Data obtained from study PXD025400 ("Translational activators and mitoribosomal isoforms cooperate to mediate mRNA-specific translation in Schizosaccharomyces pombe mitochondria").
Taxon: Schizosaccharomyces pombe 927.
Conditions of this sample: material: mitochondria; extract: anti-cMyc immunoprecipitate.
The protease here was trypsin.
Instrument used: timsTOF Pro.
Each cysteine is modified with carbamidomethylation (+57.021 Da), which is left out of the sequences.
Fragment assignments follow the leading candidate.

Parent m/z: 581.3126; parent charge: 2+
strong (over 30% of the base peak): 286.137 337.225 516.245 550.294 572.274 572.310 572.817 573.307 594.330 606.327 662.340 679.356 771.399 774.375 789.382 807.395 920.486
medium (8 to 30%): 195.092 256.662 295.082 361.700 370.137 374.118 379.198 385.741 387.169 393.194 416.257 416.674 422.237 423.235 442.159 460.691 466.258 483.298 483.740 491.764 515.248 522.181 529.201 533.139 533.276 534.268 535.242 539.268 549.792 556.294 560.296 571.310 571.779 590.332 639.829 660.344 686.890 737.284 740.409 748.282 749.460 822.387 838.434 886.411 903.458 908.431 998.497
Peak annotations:
422.237  y3
550.294  y4
807.395  y6
920.486  y7
533.276  y4-NH3
789.382  y6-H2O
903.458  y7-NH3
337.225  b3-H2O
466.258  b4-H2O
594.330  b5-H2O
998.497  b8-NH3
572.310  precursor-H2O++
572.817  precursor-H2O++ isotope
Top hit: QLLEQQFQK [0.98]
PTMs: none
From protein: Phenylalanine--tRNA ligase, mitochondrial (mfs1, O74952)
Location: 57-65
Neutral mass: 1160.611 Da
Residues the ladder does not order: Q1-L2, E4-Q5, F7-K9